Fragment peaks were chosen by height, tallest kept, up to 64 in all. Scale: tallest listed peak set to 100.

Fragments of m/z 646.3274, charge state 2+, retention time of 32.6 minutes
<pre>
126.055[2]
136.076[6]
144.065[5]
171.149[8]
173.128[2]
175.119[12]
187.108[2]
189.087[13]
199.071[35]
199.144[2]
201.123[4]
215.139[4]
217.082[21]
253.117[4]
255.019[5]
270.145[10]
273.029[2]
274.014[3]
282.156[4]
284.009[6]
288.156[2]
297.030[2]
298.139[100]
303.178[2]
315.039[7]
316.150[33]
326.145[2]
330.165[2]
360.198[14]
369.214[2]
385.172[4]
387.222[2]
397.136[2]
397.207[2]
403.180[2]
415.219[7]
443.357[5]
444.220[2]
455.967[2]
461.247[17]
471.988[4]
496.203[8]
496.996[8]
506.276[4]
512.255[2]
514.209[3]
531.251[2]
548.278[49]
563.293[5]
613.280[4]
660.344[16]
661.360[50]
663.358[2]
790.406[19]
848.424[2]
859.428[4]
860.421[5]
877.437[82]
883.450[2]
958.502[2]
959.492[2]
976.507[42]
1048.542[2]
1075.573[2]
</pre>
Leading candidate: DTVVSEISTGQR - 99%
Modifications: none; Formula: C52H90N16O22; From protein: Probable arginine--tRNA ligase, mitochondrial (RARS2, Q5T160); Location: 75-86; Protein's organism: Homo sapiens; Order not fixed by the main ion series: D1-T2
Labelled peaks: 171.149 (internal VV-CO), 173.128 (internal TV-CO), 175.119 (y1), 187.108 (internal VS), 189.087 (a2), 199.071 (b2-H2O), 199.144 (internal VV), 201.123 (internal TV), 217.082 (b2), 288.156 (a3), 298.139 (b3-H2O), 303.178 (y2), 316.150 (b3), 330.165 (internal SEI), 360.198 (y3), 387.222 (a4), 397.207 (b4-H2O), 415.219 (b4), 444.220 (y4-NH3), 461.247 (y4), 531.251 (y5-NH3), 548.278 (y5), 613.280 (b6-H2O), 661.360 (y6), 790.406 (y7), 859.428 (y8-H2O), 877.437 (y8), 958.502 (y9-H2O), 976.507 (y9), 1075.573 (y10)

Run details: Sample species: Homo sapiens. The fragments were produced by HCD.